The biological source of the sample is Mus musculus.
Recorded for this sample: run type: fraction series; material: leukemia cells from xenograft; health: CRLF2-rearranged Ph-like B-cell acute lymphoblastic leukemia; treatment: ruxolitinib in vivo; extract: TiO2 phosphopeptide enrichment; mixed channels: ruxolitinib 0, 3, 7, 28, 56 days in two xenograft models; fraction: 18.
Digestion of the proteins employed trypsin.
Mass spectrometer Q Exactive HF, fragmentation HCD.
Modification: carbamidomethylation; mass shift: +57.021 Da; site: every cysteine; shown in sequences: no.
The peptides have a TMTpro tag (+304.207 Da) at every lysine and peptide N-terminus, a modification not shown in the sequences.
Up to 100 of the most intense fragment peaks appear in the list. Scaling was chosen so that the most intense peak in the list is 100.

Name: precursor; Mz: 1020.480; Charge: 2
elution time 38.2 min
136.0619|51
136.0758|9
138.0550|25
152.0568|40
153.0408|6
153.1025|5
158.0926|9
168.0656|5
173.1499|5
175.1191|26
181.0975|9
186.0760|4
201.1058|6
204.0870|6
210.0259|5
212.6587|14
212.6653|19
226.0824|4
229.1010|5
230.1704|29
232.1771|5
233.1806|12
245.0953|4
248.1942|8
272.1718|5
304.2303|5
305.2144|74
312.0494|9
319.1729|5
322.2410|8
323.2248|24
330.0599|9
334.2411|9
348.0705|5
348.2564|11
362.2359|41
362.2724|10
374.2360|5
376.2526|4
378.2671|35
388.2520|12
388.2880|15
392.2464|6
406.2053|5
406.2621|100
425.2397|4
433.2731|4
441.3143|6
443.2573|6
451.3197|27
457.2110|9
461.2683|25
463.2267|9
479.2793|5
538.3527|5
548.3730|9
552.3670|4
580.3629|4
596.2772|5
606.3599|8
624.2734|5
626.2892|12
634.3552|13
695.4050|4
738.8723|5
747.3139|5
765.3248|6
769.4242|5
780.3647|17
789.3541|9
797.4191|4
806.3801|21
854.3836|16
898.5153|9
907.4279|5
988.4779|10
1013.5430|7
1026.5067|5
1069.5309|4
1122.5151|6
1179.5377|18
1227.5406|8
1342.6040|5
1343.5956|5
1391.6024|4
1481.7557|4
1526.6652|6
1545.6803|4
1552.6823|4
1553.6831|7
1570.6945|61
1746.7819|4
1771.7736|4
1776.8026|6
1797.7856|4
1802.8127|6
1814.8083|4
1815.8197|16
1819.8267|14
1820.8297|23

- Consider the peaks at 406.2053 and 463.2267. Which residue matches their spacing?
  It works out to 57.0214, which fits glycine (G) (residue mass 57.0215).

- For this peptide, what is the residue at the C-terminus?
  Arginine [R].

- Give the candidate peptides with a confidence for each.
  - TPMYGSQTPM[Oxidation]YGSGSR 95%
- TPM[Oxidation]YGSQTPMYGSGSR 5%
The site of the modification is ambiguous.

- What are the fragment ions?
  Imm-Y 136.08, y(1)-NH3 158.09, y(1) 175.12, tag ion 305.21, y(3) 319.17, a(1) 378.27, y(4) 406.21, b(1) 406.26, y(5) 463.23, a(3) 606.36, y(6) 626.29, b(3) 634.36, a(4) 769.42, b(4) 797.42, y(8)-CH4SO 806.38, y(9)-CH4SO 907.43, precursor-CH4SO²⁺ 988.48, b(7) 1069.53, y(11)-CH4SO 1122.52, y(12)-CH4SO 1179.54, y(13)-CH4SO 1342.60, y(15)-CH4SO 1570.69